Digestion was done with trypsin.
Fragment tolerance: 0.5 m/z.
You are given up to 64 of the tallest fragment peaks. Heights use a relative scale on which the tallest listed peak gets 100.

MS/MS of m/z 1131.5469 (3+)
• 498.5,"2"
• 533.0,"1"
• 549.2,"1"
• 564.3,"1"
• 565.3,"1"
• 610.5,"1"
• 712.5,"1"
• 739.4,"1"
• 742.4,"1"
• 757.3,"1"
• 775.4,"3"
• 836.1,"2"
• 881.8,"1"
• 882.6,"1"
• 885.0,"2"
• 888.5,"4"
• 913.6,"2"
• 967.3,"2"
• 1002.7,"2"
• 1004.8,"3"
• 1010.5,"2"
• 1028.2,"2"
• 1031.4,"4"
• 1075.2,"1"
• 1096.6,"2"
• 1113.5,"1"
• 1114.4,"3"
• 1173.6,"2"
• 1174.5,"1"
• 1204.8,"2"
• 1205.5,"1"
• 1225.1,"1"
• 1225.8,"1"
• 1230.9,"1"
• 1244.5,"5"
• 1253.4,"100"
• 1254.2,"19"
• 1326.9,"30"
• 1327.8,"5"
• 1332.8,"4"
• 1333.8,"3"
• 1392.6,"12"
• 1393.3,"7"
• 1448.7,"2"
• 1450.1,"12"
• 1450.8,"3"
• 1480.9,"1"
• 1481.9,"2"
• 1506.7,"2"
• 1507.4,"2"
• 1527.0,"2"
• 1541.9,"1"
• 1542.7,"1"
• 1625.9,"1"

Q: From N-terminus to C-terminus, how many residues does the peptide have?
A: Residues: 31.

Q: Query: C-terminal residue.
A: It is arginine (R).

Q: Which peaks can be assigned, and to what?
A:
| m/z | ion |
|---|---|
| 1527.0 | y14 |
| 1625.9 | y15 |
| 1002.7 | y19++ |
| 1204.8 | y23++ |
| 1253.4 | y24++ |
| 1326.9 | y25++ |
| 1392.6 | y26++ |
| 1450.1 | y27++ |
| 1506.7 | y28++ |
| 1004.8 | y28+++ |
| 888.5 | b7 |
| 1114.4 | y22-H2O++ |
| 1244.5 | y24-H2O++ |

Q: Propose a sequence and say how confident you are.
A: FYALDMFPYPSGAGLHVGHPEGYTATDIISR(+10.01)
Confidence in the match: 99%

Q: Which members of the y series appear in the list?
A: y14, y15, y19, y23, y24, y25, y26, y27 and y28.

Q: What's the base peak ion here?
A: m/z 1253.4 represents y24++, namely the last 24 residues (PYPSGAGLHVGHPEGYTATDIISR), charge 2+.

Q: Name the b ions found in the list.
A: b7.

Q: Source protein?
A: Leucine--tRNA ligase (leuS, A6QHU1), residues 34 to 64.